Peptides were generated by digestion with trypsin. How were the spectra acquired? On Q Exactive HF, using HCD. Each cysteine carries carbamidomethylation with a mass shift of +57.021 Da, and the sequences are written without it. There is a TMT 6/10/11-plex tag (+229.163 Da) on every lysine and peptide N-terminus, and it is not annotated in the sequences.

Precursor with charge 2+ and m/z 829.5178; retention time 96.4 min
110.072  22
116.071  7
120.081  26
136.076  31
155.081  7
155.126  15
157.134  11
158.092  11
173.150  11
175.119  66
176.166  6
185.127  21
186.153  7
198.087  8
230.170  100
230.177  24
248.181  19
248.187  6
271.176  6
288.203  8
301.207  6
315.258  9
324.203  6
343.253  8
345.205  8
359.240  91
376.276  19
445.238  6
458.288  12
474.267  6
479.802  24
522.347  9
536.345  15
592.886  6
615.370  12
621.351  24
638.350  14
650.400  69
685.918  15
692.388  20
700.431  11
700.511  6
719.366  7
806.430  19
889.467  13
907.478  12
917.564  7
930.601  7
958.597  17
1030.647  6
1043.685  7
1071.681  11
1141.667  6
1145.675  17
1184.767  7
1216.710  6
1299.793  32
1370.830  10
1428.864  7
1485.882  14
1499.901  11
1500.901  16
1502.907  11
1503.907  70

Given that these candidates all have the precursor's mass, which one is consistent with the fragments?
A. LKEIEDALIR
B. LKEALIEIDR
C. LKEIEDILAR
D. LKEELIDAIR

LKEELIDAIR, listed as D.

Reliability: near certain, 99%
Ion assignments: 158.092 = y1-NH3 | 175.119 = y1 | 230.170 = tag ion | 271.176 = y2-NH3 | 288.203 = y2 | 315.258 = a1 | 343.253 = b1 | 359.240 = y3 | 474.267 = y4 | 536.345 = b5²⁺ | 592.886 = b6²⁺ | 650.400 = b7²⁺ | 685.918 = b8²⁺ | 700.431 = y6 | 700.511 = b2 | 930.601 = a4 | 958.597 = b4 | 1043.685 = a5 | 1071.681 = b5 | 1184.767 = b6 | 1299.793 = b7 | 1370.830 = b8